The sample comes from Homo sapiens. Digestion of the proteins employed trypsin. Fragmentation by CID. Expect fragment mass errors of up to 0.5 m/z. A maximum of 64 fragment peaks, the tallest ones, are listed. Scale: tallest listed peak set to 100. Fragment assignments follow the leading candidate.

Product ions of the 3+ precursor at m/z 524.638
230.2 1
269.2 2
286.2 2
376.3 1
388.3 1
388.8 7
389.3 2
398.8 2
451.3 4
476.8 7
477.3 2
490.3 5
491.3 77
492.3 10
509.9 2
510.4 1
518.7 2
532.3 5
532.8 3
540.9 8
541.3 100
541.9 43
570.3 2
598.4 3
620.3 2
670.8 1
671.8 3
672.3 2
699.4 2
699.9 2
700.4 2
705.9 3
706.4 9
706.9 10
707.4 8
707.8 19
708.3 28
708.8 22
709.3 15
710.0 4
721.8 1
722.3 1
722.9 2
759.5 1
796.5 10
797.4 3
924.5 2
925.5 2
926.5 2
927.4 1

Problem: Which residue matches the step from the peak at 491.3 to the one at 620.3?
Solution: It works out to 129.0, which fits glutamate (E) (residue mass 129.0).

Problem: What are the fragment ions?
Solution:
388.8 b4^2
451.3 y1
476.8 y5^2
491.3 b2
492.3 b2 13C
532.3 y6-18^2
541.3 y6^2
598.4 y2
620.3 b3
699.4 y3
796.5 y4
797.4 y4 13C

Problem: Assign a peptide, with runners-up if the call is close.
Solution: [+304.2071]-ADERPTFK[+304.2071] (0.99)

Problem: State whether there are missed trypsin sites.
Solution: None were missed.

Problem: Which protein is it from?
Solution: Tyrosine-protein kinase BTK (BTK, Q06187), residues 638 to 645.

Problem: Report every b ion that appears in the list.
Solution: b2, b3 and b4.